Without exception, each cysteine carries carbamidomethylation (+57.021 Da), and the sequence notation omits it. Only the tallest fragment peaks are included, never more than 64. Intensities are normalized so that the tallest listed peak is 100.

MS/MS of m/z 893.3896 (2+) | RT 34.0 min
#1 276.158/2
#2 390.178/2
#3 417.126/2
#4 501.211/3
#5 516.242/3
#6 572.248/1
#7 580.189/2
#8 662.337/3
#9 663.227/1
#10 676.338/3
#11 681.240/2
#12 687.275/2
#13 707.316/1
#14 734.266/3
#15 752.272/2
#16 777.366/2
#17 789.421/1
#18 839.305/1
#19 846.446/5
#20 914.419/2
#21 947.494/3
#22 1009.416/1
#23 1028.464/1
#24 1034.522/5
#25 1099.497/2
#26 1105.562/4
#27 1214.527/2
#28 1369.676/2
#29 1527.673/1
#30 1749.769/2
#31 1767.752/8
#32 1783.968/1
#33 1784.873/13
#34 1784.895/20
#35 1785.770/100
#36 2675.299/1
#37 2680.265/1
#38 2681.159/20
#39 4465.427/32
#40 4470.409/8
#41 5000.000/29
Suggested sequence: DDGEYTASTGLNTSQAR [90%]
Modified residues: none; Molecular formula: C71H112N22O32; Theoretical neutral mass: 1784.7813 Da; Error: -9.3 ppm; Bonds covered: 8 of 16; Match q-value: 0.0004; Precursor neutral mass: 1784.765 Da; Stretches of unproven order: D1-E4, N12-R17
What each peak is: y_6 = 676.338, y_7 = 789.421, y_8 = 846.446, y_9 = 947.494, y_10 = 1034.522, y_11 = 1105.562, y_13 = 1369.676, b_4 = 417.126, b_5 = 580.189, b_6 = 681.240, b_7 = 752.272, b_8 = 839.305, b_6-18 = 663.227, b_7-18 = 734.266

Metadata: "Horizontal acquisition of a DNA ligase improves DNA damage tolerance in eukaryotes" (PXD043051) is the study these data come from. The material is from Adineta vaga. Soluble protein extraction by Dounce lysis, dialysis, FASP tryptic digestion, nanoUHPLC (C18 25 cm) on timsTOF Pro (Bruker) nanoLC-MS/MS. Sample details: material: whole animal soluble protein extract. enzyme=trypsin. Which instrument? timsTOF Pro.